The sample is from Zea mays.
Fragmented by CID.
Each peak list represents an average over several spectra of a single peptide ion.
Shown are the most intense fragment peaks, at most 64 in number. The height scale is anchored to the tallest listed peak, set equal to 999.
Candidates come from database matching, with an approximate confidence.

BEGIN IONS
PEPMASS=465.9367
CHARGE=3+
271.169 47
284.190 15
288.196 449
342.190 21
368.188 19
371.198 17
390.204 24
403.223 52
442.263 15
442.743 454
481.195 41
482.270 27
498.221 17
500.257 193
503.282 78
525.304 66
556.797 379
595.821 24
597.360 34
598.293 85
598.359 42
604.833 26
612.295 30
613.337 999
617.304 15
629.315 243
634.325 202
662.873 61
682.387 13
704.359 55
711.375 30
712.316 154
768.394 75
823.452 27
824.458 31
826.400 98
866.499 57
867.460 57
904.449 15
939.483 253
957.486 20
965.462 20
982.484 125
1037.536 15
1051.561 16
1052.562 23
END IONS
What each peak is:
288.196,y2 +LR
403.223,y3 +D
629.315,y5 +PE
442.743,y7(2+) +VR
500.257,y8(2+) +D
556.797,y9(2+) +I
613.337,y10(2+) +L
662.873,y11(2+) +V
284.190,b3 +AVL
271.169,y2-NH3
612.295,y5-NH3
768.394,y6-NH3
867.460,y7-NH3
982.484,y8-NH3
371.198,int. DVR
482.270,int. VRPE
498.221,int. RPED
Putative peptide: AVLIDVRPEDLR - 0.99
Mods: none | Bond coverage: 8 of 11